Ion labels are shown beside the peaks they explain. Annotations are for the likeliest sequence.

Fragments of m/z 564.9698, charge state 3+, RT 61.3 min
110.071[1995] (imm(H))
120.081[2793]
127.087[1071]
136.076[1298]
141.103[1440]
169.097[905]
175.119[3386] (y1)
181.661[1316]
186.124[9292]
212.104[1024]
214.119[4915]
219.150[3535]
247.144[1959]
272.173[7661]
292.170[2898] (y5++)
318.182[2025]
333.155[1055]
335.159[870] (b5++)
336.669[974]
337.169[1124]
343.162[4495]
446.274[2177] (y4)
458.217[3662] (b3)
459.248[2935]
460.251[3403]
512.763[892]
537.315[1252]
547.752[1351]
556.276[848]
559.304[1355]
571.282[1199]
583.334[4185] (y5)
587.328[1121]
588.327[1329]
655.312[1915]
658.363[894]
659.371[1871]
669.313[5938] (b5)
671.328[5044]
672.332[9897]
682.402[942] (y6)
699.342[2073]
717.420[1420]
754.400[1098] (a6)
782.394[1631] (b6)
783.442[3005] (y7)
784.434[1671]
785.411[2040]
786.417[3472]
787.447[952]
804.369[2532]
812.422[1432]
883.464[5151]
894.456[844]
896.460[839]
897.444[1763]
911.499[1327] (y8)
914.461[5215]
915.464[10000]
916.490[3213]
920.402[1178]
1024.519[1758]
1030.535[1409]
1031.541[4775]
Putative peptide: RWDPNIQTVHAVTR - 0.99
PTMs: none
Calculated mass: 1691.8856 Da
Intensity explained: 20%
Backbone bonds with an ion: 8 of 13
From protein: Large ribosomal subunit protein bL28C (rpmB3, P0DV54)
Protein positions: 28-41
Species: Mycobacterium tuberculosis
Observed mass: 1691.888 Da

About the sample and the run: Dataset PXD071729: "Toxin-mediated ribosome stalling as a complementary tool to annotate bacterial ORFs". The origin of the sample is Mycobacterium tuberculosis H37Rv. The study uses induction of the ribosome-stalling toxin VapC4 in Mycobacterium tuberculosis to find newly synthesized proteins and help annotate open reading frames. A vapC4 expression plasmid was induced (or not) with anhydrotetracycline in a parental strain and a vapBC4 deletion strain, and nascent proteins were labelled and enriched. Proteins were cut into peptides with trypsin. The instrument used was Orbitrap Eclipse.